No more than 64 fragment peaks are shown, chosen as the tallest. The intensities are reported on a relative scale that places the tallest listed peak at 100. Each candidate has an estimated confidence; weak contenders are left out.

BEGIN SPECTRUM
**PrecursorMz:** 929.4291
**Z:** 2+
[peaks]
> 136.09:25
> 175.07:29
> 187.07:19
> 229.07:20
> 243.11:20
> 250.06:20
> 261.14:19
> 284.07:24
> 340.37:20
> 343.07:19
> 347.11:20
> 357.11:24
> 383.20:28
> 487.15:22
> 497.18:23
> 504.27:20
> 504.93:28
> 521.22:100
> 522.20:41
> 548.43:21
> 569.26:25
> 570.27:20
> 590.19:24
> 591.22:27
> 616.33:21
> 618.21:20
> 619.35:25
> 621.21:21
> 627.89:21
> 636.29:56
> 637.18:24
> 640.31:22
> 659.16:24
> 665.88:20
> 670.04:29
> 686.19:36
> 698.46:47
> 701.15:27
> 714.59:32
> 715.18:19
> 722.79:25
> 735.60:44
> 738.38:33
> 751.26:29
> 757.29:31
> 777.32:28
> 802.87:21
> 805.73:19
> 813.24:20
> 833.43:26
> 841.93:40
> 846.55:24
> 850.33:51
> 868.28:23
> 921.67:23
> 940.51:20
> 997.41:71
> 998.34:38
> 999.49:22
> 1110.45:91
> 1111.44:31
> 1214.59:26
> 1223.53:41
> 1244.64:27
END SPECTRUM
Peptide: IDNYEIIFVDDGSSDR (prob. 99%)
Elemental formula: C80H120N20O31 | Precursor mass error: +0.4 ppm | Explained intensity: 38% | Backbone bonds with an ion: 10 of 15 | Neutral mass: 1856.844 Da | Order taken from the database: I1-D2, Y4-E5, G12-D15
Annotated peaks: 521.22 y5, 1110.45 y10, 997.41 y9, 636.29 y6, 850.33 y8, 522.20 y5 13C, 1223.53 y11, 998.34 y9 13C, 1111.44 y10 13C, 175.07 y1, 751.26 y7, 833.43 a7, 136.09 imm Y, 637.18 y6 13C, 229.07 b2, 618.21 b5-NH3 or y6-H2O, 343.07 b3

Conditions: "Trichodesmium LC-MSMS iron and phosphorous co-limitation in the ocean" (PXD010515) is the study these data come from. Sample source (organism): Trichodesmium erythraeum IMS101. Trichodesmium erythraeum IMS101 was grown under replete, iron-limited, phosphorus-limited and Fe/P co-limited conditions. Cell lines had been selected under 380 or 750 ppm CO2 for about 7 years. The study compares label-free proteomes across nutrient and CO2 treatments with three biological replicates each. Conditions of this sample: strain: IMS101. The enzyme used for digestion was trypsin. MS instrument: Orbitrap Fusion. Expect fragment mass errors of up to 0.5 m/z.